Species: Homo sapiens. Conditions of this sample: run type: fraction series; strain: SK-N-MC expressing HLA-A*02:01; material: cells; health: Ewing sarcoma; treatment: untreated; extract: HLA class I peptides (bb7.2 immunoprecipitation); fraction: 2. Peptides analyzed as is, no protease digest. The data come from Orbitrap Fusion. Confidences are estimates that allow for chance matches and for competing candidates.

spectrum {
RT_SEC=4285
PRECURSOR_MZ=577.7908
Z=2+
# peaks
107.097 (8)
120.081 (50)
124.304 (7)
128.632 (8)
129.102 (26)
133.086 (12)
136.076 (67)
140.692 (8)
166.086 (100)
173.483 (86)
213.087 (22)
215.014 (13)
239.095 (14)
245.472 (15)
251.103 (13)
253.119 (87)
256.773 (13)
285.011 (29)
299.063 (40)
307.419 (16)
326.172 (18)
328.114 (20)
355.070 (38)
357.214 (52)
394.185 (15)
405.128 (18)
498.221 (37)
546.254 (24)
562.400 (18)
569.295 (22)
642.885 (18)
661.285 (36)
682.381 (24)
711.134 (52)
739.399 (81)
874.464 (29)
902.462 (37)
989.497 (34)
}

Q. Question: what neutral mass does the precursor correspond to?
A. Take the m/z, subtract 1.00728, multiply what remains by 2, and you get 1153.567 Da.

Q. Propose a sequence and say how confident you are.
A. KIDPDLGYSF
P(correct): 99%

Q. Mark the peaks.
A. {"y1+": 166.086, "y2+": 253.119, "b7+": 739.399, "imm(Y)": 136.076, "b3+": 357.214, "imm(F)": 120.081, "b8+": 902.462, "b9+": 989.497, "a8+": 874.464, "b6+": 682.381, "internal PDLGY": 546.254, "internal DP": 213.087, "b5+": 569.295, "internal DPD": 328.114, "internal IDP": 326.172, "internal YS": 251.103}